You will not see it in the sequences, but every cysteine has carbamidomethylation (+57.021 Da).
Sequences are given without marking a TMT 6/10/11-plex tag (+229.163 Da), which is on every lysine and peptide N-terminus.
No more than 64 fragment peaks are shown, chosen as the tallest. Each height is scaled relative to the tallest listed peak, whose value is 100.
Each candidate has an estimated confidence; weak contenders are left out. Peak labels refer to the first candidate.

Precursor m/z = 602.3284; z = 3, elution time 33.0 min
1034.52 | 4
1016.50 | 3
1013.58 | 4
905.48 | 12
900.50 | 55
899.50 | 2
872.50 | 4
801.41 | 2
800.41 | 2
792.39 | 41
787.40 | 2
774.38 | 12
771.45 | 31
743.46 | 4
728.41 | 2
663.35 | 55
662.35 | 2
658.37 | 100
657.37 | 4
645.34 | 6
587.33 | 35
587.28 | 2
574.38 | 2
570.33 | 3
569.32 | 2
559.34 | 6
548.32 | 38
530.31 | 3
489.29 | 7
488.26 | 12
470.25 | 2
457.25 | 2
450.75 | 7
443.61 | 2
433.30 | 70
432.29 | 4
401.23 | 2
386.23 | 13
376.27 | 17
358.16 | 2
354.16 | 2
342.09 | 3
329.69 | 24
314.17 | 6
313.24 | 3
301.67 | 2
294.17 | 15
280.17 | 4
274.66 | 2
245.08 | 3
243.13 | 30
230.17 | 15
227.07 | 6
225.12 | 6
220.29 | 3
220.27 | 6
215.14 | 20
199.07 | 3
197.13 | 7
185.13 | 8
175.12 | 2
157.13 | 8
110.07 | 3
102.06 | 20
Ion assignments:
- 102.06: E immonium
- 157.13: int AI-CO
- 185.13: int AI
- 215.14: int IE-CO
- 225.12: int IE-H2O
- 227.07: int ED-H2O
- 230.17: intact tag
- 243.13: int IE
- 245.08: int ED
- 274.66: y3²⁺
- 314.17: int AIE
- 358.16: int IED
- 376.27: y1
- 401.23: b2
- 433.30: y2
- 470.25: b3-H2O
- 488.26: b3
- 530.31: y3-H2O
- 548.32: y3
- 559.34: a4
- 569.32: b4-H2O
- 587.33: b4
- 645.34: y4-H2O
- 658.37: b5
- 663.35: y4
- 743.46: a6
- 771.45: b6
- 774.38: y5-H2O
- 792.39: y5
- 872.50: a7
- 900.50: b7
- 905.48: y6
- 1013.58: b8
- 1016.50: y7-H2O
- 1034.52: y7
Possible peptides:
- GNSVAIEIEDDGK - 99%
Backbone bonds with an ion: 11 of 12; Protein: Chemotaxis protein CheA (E8L03_05850, A0ABX6ND03); Species: Oceanidesulfovibrio marinus; Measured neutral mass: 1803.963 Da; Stretches of unproven order: G1-N2

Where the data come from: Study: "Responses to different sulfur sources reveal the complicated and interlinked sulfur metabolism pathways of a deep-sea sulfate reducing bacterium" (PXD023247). Sample: Oceanidesulfovibrio marinus. Conditions of this sample: run type: fraction series; strain: CS1; material: cells. The protease here was trypsin. The measurements used Q Exactive Plus as the mass spectrometer and HCD for fragmentation.